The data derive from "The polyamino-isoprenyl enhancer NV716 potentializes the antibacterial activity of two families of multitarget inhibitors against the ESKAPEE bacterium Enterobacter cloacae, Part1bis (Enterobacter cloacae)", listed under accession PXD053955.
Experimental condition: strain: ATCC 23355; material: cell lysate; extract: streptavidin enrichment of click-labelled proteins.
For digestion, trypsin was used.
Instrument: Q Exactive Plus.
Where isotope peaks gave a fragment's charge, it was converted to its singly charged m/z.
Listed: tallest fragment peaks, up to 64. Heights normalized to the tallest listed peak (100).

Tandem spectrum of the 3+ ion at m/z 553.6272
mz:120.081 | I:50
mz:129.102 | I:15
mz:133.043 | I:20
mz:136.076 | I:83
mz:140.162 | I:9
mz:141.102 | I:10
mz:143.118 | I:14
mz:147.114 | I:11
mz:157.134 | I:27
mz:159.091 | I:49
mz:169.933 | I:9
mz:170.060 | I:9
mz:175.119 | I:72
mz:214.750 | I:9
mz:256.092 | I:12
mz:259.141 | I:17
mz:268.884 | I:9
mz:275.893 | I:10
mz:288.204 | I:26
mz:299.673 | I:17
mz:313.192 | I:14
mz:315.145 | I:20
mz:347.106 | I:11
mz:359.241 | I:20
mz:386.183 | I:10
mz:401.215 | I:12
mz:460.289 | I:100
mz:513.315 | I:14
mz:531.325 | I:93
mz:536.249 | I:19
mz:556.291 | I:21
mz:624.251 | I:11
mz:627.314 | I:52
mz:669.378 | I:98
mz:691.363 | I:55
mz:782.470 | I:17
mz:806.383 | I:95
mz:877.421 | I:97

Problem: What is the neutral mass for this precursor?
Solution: 1657.860 Da, i.e. (m/z − 1.00728) × 3.

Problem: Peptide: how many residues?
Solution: Residues: 15.

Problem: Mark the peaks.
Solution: {"175.119": "y1+ +R", "288.204": "y2+ +I", "359.241": "y3+ +A", "460.289": "y4+ +T", "531.325": "y5+ +A", "691.363": "y6+ +C[Carbamidomethyl]", "806.383": "y7+ +D", "877.421": "y8+ +A", "669.378": "b6+", "513.315": "y5-H2O+", "143.118": "a2+", "315.145": "internal-WQ", "347.106": "internal-ADC[Carbamidomethyl]", "386.183": "internal-WQA", "133.043": "C(cam) immonium", "159.091": "W immonium"}

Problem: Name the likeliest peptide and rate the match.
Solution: IGIWQAIADC[Carbamidomethyl]ATAIR
Conf.: almost certain, 99%
Lower-ranked matches: -